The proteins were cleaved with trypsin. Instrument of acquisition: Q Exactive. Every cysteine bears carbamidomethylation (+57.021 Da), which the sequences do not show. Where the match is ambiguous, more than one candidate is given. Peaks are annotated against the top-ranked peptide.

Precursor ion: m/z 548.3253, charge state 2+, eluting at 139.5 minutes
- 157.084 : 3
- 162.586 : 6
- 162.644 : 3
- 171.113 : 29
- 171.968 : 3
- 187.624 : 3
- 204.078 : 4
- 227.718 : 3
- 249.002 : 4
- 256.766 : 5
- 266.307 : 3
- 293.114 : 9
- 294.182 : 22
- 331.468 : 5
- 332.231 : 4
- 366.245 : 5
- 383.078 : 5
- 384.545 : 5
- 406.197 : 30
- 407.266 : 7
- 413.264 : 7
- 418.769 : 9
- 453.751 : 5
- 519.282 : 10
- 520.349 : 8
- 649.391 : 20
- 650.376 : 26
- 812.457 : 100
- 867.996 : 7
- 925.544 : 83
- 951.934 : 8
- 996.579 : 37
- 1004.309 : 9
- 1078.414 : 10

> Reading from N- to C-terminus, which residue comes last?
The residue is lysine (K).

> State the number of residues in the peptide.
The peptide has 9 residues.

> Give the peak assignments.
y2 at 294.182, y3 at 407.266, y4 at 520.349, y5 at 649.391, y6 at 812.457, y7 at 925.544, y8 at 996.579, b2 at 171.113, int(YE) at 293.114, int(IYE) at 406.197, int(IYEL) at 519.282

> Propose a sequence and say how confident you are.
{"VAIYELLFK": 0.99}

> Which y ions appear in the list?
y2, y3, y4, y5, y6, y7 and y8.

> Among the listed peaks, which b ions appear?
b2.

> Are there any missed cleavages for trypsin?
No, none.

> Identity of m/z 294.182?
It is y2 at m/z 294.182: the last 2 residues (FK), charge 1+.